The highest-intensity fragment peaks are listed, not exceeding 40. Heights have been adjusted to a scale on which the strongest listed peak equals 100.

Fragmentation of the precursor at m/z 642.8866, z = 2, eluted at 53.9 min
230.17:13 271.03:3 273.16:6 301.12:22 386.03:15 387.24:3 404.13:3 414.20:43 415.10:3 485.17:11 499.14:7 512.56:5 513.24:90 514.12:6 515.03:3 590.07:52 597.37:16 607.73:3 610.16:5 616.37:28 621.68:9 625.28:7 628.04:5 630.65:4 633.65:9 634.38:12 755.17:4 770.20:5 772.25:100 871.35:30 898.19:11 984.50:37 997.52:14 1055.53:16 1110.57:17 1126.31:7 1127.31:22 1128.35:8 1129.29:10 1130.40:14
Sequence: [TMT6plex]-ALVPC[Carbamidomethyl]QVLR (prob. 99%)
Molecular formula: C54[13C]4H102N15[15N]O14S
Intensity explained: 58%
From protein: Androgen-induced gene 1 protein (Aig1, Q9D8B1)
Position in protein: 2-10
Measured neutral mass: 1283.759 Da
Stretches of unproven order: P4-V7
Assignments: 772.25 -> y6, 513.24 -> b3, 414.20 -> b2, 984.50 -> y8, 871.35 -> y7, 301.12 -> b1, 1110.57 -> b8, 997.52 -> b7, 485.17 -> a3, 633.65 -> parent-H2O²⁺, 273.16 -> a1, 514.12 -> b3+i, 415.10 -> b2+i, 271.03 -> y2-NH3

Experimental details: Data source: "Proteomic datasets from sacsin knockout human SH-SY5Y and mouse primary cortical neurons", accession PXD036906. The material is from Mus musculus. Protease for the digest: trypsin. These are CID spectra. The fragment scans are low resolution (about ±0.5 m/z).